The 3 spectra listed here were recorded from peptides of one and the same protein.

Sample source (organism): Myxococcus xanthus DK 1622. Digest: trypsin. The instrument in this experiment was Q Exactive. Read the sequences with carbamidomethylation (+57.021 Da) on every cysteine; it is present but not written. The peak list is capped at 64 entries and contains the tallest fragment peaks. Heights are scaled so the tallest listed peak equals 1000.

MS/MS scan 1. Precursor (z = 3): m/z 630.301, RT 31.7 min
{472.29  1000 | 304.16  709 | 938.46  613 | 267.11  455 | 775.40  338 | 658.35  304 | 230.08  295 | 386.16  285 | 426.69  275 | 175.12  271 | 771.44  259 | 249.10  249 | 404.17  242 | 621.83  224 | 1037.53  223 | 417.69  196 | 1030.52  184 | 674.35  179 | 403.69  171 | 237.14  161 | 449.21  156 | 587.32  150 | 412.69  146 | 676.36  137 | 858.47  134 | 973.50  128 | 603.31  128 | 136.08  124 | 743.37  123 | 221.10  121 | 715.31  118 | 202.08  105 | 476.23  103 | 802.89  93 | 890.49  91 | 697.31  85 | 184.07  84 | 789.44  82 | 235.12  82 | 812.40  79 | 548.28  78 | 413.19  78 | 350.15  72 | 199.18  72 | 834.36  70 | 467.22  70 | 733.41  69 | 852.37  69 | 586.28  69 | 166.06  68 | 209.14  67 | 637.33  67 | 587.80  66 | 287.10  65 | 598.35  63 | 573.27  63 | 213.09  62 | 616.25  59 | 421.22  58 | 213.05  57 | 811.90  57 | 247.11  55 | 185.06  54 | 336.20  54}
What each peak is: 175.12 (y1 +R), 304.16 (y2 +E), 603.31 (y5 +AID), 674.35 (y6 +A), 775.40 (y7 +T), 938.46 (y8 +Y), 1037.53 (y9 +V), 587.80 (y10++ +H), 637.33 (y11++ +V), 743.37 (y13++ +PD), 811.90 (y14++ +H), 267.11 (b2 +EH), 404.17 (b3 +H), 616.25 (b5 +PD), 715.31 (b6 +V), 852.37 (b7 +H), 426.69 (b7++), 476.23 (b8++ +V), 802.89 (y14-H2O++), 249.10 (b2-H2O), 386.16 (b3-H2O), 697.31 (b6-H2O), 834.36 (b7-H2O), 417.69 (b7-H2O++), 467.22 (b8-H2O++), 209.14 (internal-VH-CO), 213.09 (internal-PD), 235.12 (internal-HP), 237.14 (internal-VH), 336.20 (internal-VHV), 350.15 (internal-HPD), 449.21 (internal-HPDV), 548.28 (internal-PDVHV), 136.08 (immonium Y), 812.40 (y14++ 13C)
Interpretation: EHHPDVHVYTAAIDER
Confidence: 99%

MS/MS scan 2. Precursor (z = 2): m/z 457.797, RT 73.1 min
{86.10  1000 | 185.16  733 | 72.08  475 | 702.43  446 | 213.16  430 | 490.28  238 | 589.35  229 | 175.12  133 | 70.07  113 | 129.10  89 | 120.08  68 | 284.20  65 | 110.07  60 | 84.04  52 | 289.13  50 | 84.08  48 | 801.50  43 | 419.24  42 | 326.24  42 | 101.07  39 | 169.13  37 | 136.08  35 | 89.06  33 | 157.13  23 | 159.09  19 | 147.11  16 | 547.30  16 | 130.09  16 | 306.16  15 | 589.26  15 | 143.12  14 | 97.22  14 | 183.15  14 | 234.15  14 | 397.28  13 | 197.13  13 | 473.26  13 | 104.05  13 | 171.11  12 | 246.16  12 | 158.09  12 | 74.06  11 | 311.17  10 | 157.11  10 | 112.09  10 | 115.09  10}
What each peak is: 175.12 (y1 +R), 306.16 (y2 +M), 419.24 (y3 +I), 490.28 (y4 +A), 589.35 (y5 +V), 702.43 (y6 +L), 801.50 (y7 +V), 213.16 (b2 +LV), 326.24 (b3 +L), 157.11 (y1-H2O), 158.09 (y1-NH3), 289.13 (y2-NH3), 473.26 (y4-NH3), 185.16 (a2), 143.12 (internal-VA-CO), 171.11 (internal-VA), 284.20 (internal-LVA), 397.28 (internal-LVAI), 72.08 (immonium V), 86.10 (immonium L/I), 104.05 (immonium M), 112.09 (immonium R-NH3)
Interpretation: LVLVAIMR
Confidence: 99%

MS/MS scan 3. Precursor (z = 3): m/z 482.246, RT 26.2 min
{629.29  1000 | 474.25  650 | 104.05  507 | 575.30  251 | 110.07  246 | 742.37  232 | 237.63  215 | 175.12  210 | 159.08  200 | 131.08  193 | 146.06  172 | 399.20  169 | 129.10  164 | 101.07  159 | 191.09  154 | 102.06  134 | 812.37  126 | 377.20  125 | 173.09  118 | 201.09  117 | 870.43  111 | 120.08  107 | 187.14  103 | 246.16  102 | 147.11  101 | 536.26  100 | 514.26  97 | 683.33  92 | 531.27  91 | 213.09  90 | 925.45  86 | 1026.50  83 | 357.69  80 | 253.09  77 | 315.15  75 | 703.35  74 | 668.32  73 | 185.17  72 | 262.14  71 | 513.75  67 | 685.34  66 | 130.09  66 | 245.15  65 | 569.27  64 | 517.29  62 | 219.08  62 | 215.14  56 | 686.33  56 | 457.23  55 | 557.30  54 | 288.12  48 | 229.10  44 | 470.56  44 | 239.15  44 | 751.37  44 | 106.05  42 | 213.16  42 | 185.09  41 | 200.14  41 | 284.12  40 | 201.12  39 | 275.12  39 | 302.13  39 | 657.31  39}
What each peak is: 175.12 (y1 +R), 246.16 (y2 +A), 377.20 (y3 +M), 474.25 (y4 +P), 237.63 (y4++), 575.30 (y5 +T), 703.35 (y6 +Q), 514.26 (b4), 629.29 (b5 +D), 315.15 (b5++), 742.37 (b6 +I), 870.43 (b7 +Q), 457.23 (y4-NH3), 685.34 (y6-H2O), 686.33 (y6-NH3), 239.15 (b2-NH3), 229.10 (internal-PM), 101.07 (immonium Q), 102.06 (immonium E), 104.05 (immonium M)
Interpretation: VREEDIQTPMAR
Confidence: 99%

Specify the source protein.
Uracil phosphoribosyltransferase (upp, Q1DG16).

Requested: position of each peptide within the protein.
VREEDIQTPMAR (52-63), LVLVAIMR (74-81), EHHPDVHVYTAAIDER (174-189).

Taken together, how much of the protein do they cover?
Covered residues: 36/211 (17%).